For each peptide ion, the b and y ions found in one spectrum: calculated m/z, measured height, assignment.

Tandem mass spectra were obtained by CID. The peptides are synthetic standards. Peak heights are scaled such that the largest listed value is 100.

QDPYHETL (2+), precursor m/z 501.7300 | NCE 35
#1 m/z: 233.150 | I: 6.0 (y2)
#2 m/z: 244.093 | I: 16.0 (b2)
#3 m/z: 362.192 | I: 4.0 (y3)
#4 m/z: 380.187 | I: 30.0 (y6++)
#5 m/z: 385.659 | I: 2.0 (b6++)
#6 m/z: 436.183 | I: 100.0 (b7++)
#7 m/z: 437.701 | I: 2.0 (y7++)
#8 m/z: 641.268 | I: 3.0 (b5)
#9 m/z: 662.314 | I: 1.0 (y5)
#10 m/z: 759.367 | I: 44.0 (y6)
#11 m/z: 770.310 | I: 4.0 (b6)
#12 m/z: 871.358 | I: 21.0 (b7)
#13 m/z: 874.394 | I: 2.0 (y7)

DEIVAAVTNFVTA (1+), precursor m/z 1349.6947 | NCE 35
#1 m/z: 599.304 | I: 9.0 (b6)
#2 m/z: 652.330 | I: 3.0 (y6)
#3 m/z: 698.372 | I: 15.0 (b7)
#4 m/z: 751.398 | I: 6.0 (y7)
#5 m/z: 799.420 | I: 7.0 (b8)
#6 m/z: 913.463 | I: 6.0 (b9)
#7 m/z: 992.541 | I: 1.0 (y10)
#8 m/z: 1060.531 | I: 91.0 (b10)
#9 m/z: 1159.599 | I: 100.0 (b11)
#10 m/z: 1234.668 | I: 2.0 (y12)
#11 m/z: 1260.647 | I: 39.0 (b12)

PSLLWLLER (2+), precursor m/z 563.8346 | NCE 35
#1 m/z: 175.119 | I: 5.0 (y1)
#2 m/z: 185.092 | I: 7.0 (b2)
#3 m/z: 298.176 | I: 33.0 (b3)
#4 m/z: 304.162 | I: 17.0 (y2)
#5 m/z: 358.708 | I: 1.0 (y5++)
#6 m/z: 411.260 | I: 29.0 (b4)
#7 m/z: 415.250 | I: 1.0 (y6++)
#8 m/z: 417.246 | I: 25.0 (y3)
#9 m/z: 471.792 | I: 2.0 (y7++)
#10 m/z: 530.330 | I: 44.0 (y4)
#11 m/z: 597.340 | I: 20.0 (b5)
#12 m/z: 710.424 | I: 13.0 (b6)
#13 m/z: 716.409 | I: 100.0 (y5)
#14 m/z: 823.508 | I: 7.0 (b7)
#15 m/z: 829.493 | I: 42.0 (y6)
#16 m/z: 942.577 | I: 24.0 (y7)
#17 m/z: 952.550 | I: 5.0 (b8)
#18 m/z: 1029.609 | I: 11.0 (y8)

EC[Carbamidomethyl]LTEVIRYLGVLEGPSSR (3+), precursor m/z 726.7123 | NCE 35
#1 m/z: 373.196 | I: 1.0 (y7++)
#2 m/z: 403.165 | I: 2.0 (b3)
#3 m/z: 446.236 | I: 33.0 (y4)
#4 m/z: 501.258 | I: 1.0 (b8++)
#5 m/z: 503.257 | I: 89.0 (y5)
#6 m/z: 504.212 | I: 12.0 (b4)
#7 m/z: 507.783 | I: 2.0 (y10++)
#8 m/z: 582.790 | I: 10.0 (b9++)
#9 m/z: 589.314 | I: 1.0 (y11++)
#10 m/z: 632.300 | I: 44.0 (y6)
#11 m/z: 633.255 | I: 10.0 (b5)
#12 m/z: 639.332 | I: 10.0 (b10++)
#13 m/z: 667.842 | I: 26.0 (b11++)
#14 m/z: 717.376 | I: 62.0 (b12++)
#15 m/z: 732.323 | I: 2.0 (b6)
#16 m/z: 745.384 | I: 22.0 (y7)
#17 m/z: 773.919 | I: 36.0 (b13++)
#18 m/z: 837.962 | I: 3.0 (y15++)
#19 m/z: 838.440 | I: 100.0 (b14++)
#20 m/z: 844.452 | I: 6.0 (y8)
#21 m/z: 845.407 | I: 3.0 (b7)
#22 m/z: 866.951 | I: 39.0 (b15++)
#23 m/z: 888.486 | I: 3.0 (y16++)
#24 m/z: 901.474 | I: 31.0 (y9)
#25 m/z: 915.477 | I: 1.0 (b16++)
#26 m/z: 945.028 | I: 4.0 (y17++)
#27 m/z: 958.993 | I: 5.0 (b17++)
#28 m/z: 1001.508 | I: 3.0 (b8)
#29 m/z: 1002.509 | I: 2.0 (b18++)
#30 m/z: 1025.043 | I: 2.0 (y18++)
#31 m/z: 1164.572 | I: 2.0 (b9)
#32 m/z: 1277.656 | I: 3.0 (b10)
#33 m/z: 1334.677 | I: 1.0 (b11)
#34 m/z: 1433.746 | I: 4.0 (b12)

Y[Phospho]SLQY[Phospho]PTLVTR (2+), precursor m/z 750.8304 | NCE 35
#1 m/z: 276.167 | I: 10.0 (y2)
#2 m/z: 295.187 | I: 1.0 (y5++)
#3 m/z: 331.069 | I: 4.0 (b2)
#4 m/z: 375.235 | I: 22.0 (y3)
#5 m/z: 444.153 | I: 5.0 (b3)
#6 m/z: 488.319 | I: 10.0 (y4)
#7 m/z: 529.258 | I: 8.0 (y8++)
#8 m/z: 572.212 | I: 14.0 (b4)
#9 m/z: 585.800 | I: 29.0 (y9++)
#10 m/z: 589.367 | I: 4.0 (y5)
#11 m/z: 629.316 | I: 7.0 (y10++)
#12 m/z: 686.420 | I: 100.0 (y6)
#13 m/z: 815.241 | I: 42.0 (b5)
#14 m/z: 912.294 | I: 3.0 (b6)
#15 m/z: 929.449 | I: 43.0 (y7)
#16 m/z: 1013.342 | I: 3.0 (b7)
#17 m/z: 1057.508 | I: 5.0 (y8)
#18 m/z: 1126.426 | I: 12.0 (b8)
#19 m/z: 1170.592 | I: 3.0 (y9)
#20 m/z: 1225.494 | I: 12.0 (b9)
#21 m/z: 1257.624 | I: 2.0 (y10)
#22 m/z: 1326.542 | I: 2.0 (b10)